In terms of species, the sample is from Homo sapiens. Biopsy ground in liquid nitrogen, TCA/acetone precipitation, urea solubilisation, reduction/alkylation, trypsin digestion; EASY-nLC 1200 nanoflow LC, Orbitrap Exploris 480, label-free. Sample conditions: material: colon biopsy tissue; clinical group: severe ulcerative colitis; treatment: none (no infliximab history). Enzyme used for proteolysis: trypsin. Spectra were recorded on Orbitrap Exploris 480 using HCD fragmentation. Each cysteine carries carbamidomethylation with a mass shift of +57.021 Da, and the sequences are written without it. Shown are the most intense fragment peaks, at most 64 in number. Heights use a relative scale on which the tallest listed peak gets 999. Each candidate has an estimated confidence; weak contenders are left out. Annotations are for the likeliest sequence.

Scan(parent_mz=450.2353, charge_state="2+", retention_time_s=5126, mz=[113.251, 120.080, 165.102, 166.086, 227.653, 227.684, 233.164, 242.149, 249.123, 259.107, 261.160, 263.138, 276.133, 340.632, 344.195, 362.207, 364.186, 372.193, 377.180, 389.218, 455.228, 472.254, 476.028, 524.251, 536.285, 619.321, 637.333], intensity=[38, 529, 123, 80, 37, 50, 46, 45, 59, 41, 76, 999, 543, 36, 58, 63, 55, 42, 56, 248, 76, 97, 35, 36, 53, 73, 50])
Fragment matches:
immonium F: 120.08
y1: 166.09
internal LF-CO: 233.16
internal QL: 242.15
internal FT: 249.12
b2-NH3: 259.11
internal LF: 261.16
y2: 263.14
b2: 276.13
internal LFT-H2O: 344.20
internal LFT: 362.21
y3: 364.19
b3-NH3: 372.19
b3: 389.22
b4: 536.29
b5-H2O: 619.32
b5: 637.33
Possible sequences:
  FQLFTPF (secure)
Calculated mass: 898.4589 Da | Precursor error: -3.2 ppm | Share of listed intensity explained: 84% | Backbone bonds with an ion: 5 of 6 | Cleavage: one end was not made by the enzyme | Stretches of unproven order: F1-Q2